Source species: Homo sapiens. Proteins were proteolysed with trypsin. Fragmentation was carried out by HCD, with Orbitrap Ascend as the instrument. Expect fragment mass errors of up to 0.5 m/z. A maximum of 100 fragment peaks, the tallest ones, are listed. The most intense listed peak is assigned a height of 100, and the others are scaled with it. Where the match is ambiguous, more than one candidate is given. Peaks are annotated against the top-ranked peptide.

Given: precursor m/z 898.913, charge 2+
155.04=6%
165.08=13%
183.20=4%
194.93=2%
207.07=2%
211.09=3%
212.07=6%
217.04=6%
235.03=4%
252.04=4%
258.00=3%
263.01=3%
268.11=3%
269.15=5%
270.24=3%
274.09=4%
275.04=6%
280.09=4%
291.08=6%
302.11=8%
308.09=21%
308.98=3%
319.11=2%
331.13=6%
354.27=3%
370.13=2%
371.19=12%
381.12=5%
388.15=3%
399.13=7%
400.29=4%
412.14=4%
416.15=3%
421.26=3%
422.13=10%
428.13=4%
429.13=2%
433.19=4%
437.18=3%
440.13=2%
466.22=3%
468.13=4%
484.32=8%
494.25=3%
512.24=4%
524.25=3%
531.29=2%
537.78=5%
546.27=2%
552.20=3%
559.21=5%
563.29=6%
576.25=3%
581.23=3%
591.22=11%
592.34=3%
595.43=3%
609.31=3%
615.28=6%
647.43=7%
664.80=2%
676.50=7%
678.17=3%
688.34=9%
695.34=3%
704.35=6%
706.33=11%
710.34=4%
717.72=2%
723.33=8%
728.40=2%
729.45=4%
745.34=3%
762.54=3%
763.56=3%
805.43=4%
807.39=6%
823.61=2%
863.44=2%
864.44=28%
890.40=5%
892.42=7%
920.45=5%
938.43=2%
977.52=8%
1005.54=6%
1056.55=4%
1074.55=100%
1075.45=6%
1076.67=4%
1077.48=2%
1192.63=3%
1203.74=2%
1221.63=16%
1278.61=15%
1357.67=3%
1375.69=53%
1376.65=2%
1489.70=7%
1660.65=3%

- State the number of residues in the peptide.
  The peptide is 15 residues long.

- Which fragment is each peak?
  155.04 [y1+], 280.09 [a2+], 308.09 [b2+], 354.27 [y3-NH3+], 371.19 [y3+], 422.13 [b3+], 484.32 [y4+], 537.78 [y9++], 559.21 [b5-NH3+], 576.25 [b5+], 647.43 [y5+], 688.34 [y12++], 695.34 [a6+], 706.33 [b6-NH3+], 723.33 [b6+], 745.34 [y13++], 807.39 [y6+], 864.44 [y7+], 977.52 [y8+], 1056.55 [y9-H2O+], 1074.55 [y9+], 1075.45 [y9+ isotope], 1221.63 [y10+], 1278.61 [y11+], 1357.67 [y12-H2O+], 1375.69 [y12+], 1376.65 [y12+ isotope], 1489.70 [y13+]

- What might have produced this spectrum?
  FC(cam)NPGFPIGC(cam)YITDK(+8), 0.99